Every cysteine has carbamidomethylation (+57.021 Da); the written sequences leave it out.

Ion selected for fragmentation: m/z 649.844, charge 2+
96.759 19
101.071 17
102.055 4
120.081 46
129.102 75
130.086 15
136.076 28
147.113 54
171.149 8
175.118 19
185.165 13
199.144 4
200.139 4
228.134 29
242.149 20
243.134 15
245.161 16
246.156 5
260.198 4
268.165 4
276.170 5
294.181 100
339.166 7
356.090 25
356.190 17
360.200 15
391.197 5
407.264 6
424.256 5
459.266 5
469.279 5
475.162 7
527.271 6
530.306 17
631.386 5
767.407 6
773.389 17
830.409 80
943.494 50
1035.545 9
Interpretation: GGLQLGNEAVNAR 0.99
Formula: C53H91N19O19
Intensity explained: 37%
Bonds covered: 9 of 12
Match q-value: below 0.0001
Source protein: SH3 domain-containing protein (TRIADDRAFT_59503, B3S5L2)
Precursor neutral mass: 1297.673 Da
Order not fixed by the main ion series: G1-L3, N7-E8
Marked peaks:
m/z 101.071: Imm-Q
m/z 102.055: Imm-E
m/z 175.118: y1
m/z 200.139: a3
m/z 228.134: b3
m/z 246.156: y2
m/z 339.166: b4-NH3
m/z 356.190: b4
m/z 360.200: y3
m/z 459.266: y4
m/z 469.279: b5
m/z 527.271: y10-H2O^2
m/z 530.306: y5
m/z 773.389: y7
m/z 830.409: y8
m/z 943.494: y9

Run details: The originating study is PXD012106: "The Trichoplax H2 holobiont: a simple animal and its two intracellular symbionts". Taxon: Trichoplax sp. H2. Conditions of this sample: material: whole animals. The protease used was trypsin. Recorded with HCD fragmentation (instrument: Q Exactive).